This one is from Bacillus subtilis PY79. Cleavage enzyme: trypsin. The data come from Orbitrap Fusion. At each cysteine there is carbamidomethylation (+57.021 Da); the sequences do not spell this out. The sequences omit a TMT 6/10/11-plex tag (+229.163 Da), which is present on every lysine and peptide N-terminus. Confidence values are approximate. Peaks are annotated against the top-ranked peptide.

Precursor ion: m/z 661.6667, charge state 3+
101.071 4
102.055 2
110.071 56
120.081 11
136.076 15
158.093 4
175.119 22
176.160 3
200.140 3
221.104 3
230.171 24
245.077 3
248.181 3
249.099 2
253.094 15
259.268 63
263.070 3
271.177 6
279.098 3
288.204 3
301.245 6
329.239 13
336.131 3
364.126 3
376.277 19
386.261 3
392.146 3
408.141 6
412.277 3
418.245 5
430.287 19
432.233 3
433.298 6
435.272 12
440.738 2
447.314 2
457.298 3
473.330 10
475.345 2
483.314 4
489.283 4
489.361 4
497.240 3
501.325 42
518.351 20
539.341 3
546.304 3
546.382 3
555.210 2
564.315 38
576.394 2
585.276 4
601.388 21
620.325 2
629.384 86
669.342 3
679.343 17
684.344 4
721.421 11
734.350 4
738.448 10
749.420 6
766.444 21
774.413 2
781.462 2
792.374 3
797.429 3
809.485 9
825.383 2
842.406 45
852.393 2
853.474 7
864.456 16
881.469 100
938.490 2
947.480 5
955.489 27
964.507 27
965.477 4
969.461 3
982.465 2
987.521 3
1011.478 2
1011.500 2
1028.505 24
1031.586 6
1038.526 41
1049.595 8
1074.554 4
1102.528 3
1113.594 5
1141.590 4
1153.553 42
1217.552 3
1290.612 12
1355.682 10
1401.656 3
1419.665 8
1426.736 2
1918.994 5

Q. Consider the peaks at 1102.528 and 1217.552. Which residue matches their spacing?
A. The observed gap, 115.024, agrees with the residue mass of aspartate (D), 115.027.

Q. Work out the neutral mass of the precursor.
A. The m/z less the proton mass (1.00728), all multiplied by 3, is 1981.978 Da.

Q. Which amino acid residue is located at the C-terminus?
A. Arginine (R)

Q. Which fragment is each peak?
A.
101.071 immonium Q
102.055 immonium E
110.071 immonium H
120.081 immonium F
136.076 immonium Y
158.093 y1-NH3
175.119 y1
230.171 whole tag
245.077 internal-DE
253.094 internal-HD
263.070 internal-DM[+15.9949]
271.177 y2-NH3
279.098 internal-YD
288.204 y2
301.245 a1
329.239 b1
392.146 internal-DEF
408.141 internal-YDE
412.277 b2-H2O
418.245 y3-NH3
430.287 b2
432.233 b6-H2O++
435.272 y3
473.330 a3
483.314 b3-H2O
501.325 b3
546.304 y4-H2O
555.210 internal-YDEF
564.315 y4
601.388 a4
629.384 b4
679.343 y5
738.448 a5
749.420 b5-NH3
766.444 b5
825.383 y6-NH3
842.406 y6
853.474 a6
881.469 b6
955.489 y7
964.507 b7-CH4SO
1011.478 b7-NH3
1028.505 b7
1038.526 y8-CH4SO
1102.528 y8
1113.594 a8
1141.590 b8
1153.553 y9-CH4SO
1217.552 y9
1290.612 y10-CH4SO
1355.682 b10-CH4SO

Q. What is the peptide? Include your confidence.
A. VTAQHDM[+15.9949]IYDEFIR
Match probability: 99%

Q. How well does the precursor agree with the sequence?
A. The deviation from the calculated m/z of 661.6663 is +0.6 ppm.

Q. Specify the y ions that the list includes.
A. y1, y2, y3, y4, y5, y6, y7, y8 and y9.